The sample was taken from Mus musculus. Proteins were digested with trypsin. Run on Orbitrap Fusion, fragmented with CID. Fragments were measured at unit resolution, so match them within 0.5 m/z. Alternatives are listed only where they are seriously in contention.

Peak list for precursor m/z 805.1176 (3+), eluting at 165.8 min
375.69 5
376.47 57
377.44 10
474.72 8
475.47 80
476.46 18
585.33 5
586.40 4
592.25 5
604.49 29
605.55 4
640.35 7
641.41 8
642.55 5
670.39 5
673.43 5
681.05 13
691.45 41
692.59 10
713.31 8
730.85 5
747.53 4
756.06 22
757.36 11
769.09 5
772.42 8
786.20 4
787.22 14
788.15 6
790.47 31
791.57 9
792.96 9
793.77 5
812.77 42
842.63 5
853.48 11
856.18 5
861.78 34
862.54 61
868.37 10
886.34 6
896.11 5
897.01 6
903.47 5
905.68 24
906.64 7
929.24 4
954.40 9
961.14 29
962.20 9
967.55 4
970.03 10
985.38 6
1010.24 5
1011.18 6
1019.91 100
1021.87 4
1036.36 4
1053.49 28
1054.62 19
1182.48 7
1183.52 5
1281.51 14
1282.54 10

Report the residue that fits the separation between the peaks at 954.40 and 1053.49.
Gap 99.09: valine (V), residue mass 99.07.

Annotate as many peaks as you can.
376.47 [y1 +K(+229.16)] | 475.47 [y2 +V] | 604.49 [y3 +E] | 691.45 [y4 +S] | 790.47 [y5 +V] | 903.47 [y6 +I] | 681.05 [y11(2+)] | 787.22 [y13(2+) +LV] | 585.33 [b5] | 713.31 [b6 +Q] | 954.40 [b8 +QL] | 1053.49 [b9 +V] | 1182.48 [b10 +E] | 1281.51 [b11 +V] | 641.41 [b11(2+)] | 756.06 [b14(2+) +DGG] | 812.77 [b15(2+) +I] | 861.78 [b16(2+) +V] | 905.68 [b17(2+) +S] | 970.03 [b18(2+) +E] | 1019.91 [b19(2+) +V] | 673.43 [y4-18] | 772.42 [y5-18] | 961.14 [b18-18(2+)] | 377.44 [y1 iso1] | 476.46 [y2 iso1] | 605.55 [y3 iso1] | 692.59 [y4 iso1] | 791.57 [y5 iso1] | 1054.62 [b9 iso1] | 1183.52 [b10 iso1] | 1282.54 [b11 iso1]

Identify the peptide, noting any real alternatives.
QIETLQQLVEVDGGIVSEVK(+229.16), 0.99

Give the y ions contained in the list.
y1, y2, y3, y4, y5, y6, y11 and y13.